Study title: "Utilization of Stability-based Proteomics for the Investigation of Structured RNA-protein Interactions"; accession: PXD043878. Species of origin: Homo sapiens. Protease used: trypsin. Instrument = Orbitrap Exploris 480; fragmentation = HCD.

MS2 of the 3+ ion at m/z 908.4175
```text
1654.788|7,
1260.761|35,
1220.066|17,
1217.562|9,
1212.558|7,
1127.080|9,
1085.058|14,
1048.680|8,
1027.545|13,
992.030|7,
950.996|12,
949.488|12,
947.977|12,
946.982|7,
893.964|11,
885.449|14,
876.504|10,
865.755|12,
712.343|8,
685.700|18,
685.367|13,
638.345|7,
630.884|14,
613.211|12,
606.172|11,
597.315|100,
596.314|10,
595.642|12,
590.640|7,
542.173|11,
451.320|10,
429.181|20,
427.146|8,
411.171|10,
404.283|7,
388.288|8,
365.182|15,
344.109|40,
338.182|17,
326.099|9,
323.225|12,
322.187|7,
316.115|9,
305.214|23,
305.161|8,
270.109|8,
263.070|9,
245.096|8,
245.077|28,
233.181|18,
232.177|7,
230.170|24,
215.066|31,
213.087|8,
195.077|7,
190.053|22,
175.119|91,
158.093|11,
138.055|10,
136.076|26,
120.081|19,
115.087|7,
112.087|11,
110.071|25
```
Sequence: (+42.01)-GDEM(+15.99)DAM(+15.99)IPEREMK(+304.21)DFQFR
Estimated confidence: 98%
Modifications: acetylation on the N-terminus, oxidation on M4, oxidation on M7 and a TMTpro tag on K14
Elemental formula: C109[13C]7H180N28[15N]2O39S3
Monoisotopic mass: 2722.2362 Da
Precursor mass error: -2.0 ppm
Matched intensity: 44%
Protein's organism: Homo sapiens
Precursor neutral mass: 2722.231 Da
Residues whose order the peaks leave open: G1-D2, M4-D5, A6-I8, P9-E12, M13-K14, F16-Q17
Peak identities: imm. R-NH3 at 112.087, imm. F at 120.081, y1-NH3 at 158.093, y1 at 175.119, b2 at 215.066, y2-NH3 at 305.161, cleaved tag at 305.214, a3 at 316.115, y2 at 322.187, b3-H2O at 326.099, b3 at 344.109, b4-CH4SO at 427.146, b5-CH4SO at 542.173, y4 at 597.315, b5 at 606.172, b6-CH4SO at 613.211, y7²⁺ at 638.345, y5 at 712.343, y11-NH3²⁺ at 885.449, y11²⁺ at 893.964